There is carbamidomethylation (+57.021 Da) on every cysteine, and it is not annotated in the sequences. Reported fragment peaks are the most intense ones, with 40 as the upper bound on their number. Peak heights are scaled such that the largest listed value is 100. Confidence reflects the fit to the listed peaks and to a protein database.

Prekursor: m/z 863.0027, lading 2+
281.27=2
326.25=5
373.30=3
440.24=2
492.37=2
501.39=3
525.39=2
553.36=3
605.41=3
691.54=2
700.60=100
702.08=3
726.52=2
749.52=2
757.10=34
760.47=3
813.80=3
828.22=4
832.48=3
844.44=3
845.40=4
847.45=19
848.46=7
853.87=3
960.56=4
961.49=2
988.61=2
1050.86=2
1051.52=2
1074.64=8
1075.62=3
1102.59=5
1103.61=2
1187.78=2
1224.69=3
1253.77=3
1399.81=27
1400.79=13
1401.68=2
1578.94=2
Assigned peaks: 326.25 b3 | 373.30 y3 | 501.39 y4 | 691.54 y12-18(2+) | 700.60 y12(2+) | 757.10 y13(2+) | 760.47 y6 | 847.45 y7 | 848.46 y7+i | 960.56 y8 | 961.49 y8+i | 1074.64 y9 | 1075.62 y9+i | 1224.69 b11 | 1399.81 y12 | 1400.79 y12+i | 1578.94 b14
Best candidate: VLLPS(+27.99)INISCVQLIK, 60%; alternatively VLLPSINIS(+27.99)CVQLIK, 20%

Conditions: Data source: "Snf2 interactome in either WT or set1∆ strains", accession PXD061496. The biological material was derived from Saccharomyces cerevisiae. The sample: material: Snf2-GFP affinity purification; extract: GFP nanobody pull-down, in-gel trypsin digest. Proteolysis was carried out with trypsin. Measurements were performed with Orbitrap Fusion as the instrument. Expect fragment mass errors of up to 0.5 m/z.